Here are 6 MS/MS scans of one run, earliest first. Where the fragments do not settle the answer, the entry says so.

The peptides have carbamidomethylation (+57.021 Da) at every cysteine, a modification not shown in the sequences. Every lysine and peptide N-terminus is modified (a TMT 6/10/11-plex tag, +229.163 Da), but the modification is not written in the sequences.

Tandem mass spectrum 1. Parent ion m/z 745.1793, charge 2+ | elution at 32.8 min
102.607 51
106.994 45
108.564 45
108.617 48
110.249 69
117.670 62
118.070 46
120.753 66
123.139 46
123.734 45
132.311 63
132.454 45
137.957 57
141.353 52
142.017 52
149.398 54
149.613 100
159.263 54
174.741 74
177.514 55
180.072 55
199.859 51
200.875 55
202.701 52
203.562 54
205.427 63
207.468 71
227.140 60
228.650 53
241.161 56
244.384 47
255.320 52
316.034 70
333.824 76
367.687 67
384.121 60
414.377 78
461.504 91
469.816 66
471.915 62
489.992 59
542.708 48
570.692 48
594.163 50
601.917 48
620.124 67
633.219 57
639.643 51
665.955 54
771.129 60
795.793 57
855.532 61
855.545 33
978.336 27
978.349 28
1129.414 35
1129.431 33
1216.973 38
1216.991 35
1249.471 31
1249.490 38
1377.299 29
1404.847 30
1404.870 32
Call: not identified

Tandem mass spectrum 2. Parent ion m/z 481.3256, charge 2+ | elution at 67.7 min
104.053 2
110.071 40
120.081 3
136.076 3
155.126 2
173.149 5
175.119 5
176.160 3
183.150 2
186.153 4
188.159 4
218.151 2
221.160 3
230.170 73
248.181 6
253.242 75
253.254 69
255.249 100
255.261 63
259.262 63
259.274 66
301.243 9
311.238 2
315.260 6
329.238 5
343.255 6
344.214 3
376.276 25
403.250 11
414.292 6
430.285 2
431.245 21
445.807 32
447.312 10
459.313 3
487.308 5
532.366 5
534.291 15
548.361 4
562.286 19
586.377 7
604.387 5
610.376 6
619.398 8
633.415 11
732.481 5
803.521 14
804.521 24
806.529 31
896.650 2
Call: not identified

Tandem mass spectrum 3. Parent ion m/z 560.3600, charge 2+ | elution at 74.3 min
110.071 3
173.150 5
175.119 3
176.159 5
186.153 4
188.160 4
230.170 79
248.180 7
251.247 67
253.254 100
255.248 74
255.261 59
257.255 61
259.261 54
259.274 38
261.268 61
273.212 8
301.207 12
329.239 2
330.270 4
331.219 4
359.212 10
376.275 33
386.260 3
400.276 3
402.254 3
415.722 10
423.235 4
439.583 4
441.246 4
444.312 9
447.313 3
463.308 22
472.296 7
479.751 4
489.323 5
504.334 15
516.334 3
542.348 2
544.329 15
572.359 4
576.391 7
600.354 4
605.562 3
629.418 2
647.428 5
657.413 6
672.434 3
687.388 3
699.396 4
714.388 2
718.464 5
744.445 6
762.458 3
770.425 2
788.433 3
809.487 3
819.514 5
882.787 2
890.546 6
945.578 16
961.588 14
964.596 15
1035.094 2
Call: ATAALSK
ID confidence: highly likely
Peak annotations: 376.275 is y1; 463.308 is y2; 576.391 is y3; 647.428 is y4; 718.464 is y5; 819.514 is y6; 301.207 is b1; 402.254 is b2; 544.329 is b4; 657.413 is b5; 744.445 is b6; 629.418 is y4-H2O; 273.212 is a1; 516.334 is a4; 230.170 is tag ion

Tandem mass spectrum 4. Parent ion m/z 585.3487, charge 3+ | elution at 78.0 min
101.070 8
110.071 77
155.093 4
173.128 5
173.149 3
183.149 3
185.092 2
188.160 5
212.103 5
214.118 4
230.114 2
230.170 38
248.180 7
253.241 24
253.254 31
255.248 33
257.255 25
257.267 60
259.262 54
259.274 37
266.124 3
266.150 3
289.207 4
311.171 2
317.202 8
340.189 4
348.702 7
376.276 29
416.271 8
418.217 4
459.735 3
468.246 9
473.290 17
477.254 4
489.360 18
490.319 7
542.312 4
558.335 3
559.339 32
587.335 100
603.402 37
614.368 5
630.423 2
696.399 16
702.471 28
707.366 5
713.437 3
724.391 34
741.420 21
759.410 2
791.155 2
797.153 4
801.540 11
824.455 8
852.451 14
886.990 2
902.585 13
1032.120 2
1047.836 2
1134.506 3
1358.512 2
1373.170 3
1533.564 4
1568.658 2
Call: no peptide assigned

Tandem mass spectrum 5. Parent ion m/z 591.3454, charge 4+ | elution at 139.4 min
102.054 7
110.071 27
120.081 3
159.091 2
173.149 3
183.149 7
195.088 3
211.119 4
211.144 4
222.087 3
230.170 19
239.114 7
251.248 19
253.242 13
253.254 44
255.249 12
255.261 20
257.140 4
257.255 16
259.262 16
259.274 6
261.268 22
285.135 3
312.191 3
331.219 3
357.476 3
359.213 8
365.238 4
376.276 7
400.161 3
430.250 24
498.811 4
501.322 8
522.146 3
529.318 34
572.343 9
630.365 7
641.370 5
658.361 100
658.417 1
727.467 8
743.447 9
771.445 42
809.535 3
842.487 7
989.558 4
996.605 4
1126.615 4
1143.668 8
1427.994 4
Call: no confident match

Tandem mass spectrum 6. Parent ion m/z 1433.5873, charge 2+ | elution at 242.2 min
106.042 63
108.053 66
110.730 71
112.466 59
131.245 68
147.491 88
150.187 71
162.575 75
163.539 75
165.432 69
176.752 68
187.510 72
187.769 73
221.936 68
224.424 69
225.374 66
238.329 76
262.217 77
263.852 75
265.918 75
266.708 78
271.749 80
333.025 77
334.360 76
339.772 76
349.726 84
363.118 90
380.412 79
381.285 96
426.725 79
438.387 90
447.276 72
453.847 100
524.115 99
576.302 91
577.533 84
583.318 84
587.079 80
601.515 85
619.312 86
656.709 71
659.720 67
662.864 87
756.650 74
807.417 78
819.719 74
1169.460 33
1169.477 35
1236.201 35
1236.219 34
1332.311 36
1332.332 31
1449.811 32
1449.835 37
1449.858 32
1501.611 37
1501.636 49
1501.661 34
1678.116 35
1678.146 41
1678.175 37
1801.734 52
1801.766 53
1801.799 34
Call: none found

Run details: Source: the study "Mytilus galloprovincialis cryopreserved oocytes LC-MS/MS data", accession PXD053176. Sample source (organism): Mytilus galloprovincialis. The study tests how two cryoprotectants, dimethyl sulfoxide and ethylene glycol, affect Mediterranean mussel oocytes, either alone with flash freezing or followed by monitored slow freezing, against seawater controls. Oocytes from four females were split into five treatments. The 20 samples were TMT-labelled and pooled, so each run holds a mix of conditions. The sample: material: oocytes; multiplexed conditions: seawater control, DMSO 1.5 M, ethylene glycol 1.5 M, each cryoprotectant with flash freezing or monitored slow freezing; fraction: 6. Cleaved with trypsin. The measurements were made on LTQ Orbitrap Elite.